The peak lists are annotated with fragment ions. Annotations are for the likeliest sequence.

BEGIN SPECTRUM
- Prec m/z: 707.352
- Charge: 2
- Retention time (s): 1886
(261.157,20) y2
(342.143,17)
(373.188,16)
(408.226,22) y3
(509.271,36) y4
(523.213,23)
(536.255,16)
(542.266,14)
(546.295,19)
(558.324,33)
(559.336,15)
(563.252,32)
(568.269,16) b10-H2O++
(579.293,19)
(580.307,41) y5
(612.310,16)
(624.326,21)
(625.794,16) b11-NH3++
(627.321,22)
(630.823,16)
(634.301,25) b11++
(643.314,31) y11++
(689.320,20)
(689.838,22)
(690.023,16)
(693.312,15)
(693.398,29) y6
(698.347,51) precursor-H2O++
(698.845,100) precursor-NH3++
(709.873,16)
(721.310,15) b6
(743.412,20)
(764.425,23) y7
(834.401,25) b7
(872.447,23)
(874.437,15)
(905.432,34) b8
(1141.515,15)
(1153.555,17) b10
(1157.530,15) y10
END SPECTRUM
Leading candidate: KQYDDAIATFNK (0.99)
Theoretical neutral mass: 1412.6936 Da
Matched intensity: 54%
Bonds covered: 9 of 11
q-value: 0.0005
Protein: Tetratricopeptide repeat protein (CE91St7_37060, A0A076JAR5)
Position in protein: 296-307
Residues whose order the peaks leave open: Y3-D5

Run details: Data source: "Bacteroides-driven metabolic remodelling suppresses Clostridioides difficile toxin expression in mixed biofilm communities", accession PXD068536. Taxon: Phocaeicola dorei CL02T00C15. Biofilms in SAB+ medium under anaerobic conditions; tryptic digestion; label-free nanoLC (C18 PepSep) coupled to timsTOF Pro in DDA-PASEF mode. Sample conditions: strain: CL02T00C15; medium: SAB+ broth. Digested with trypsin. Recorded on timsTOF Pro.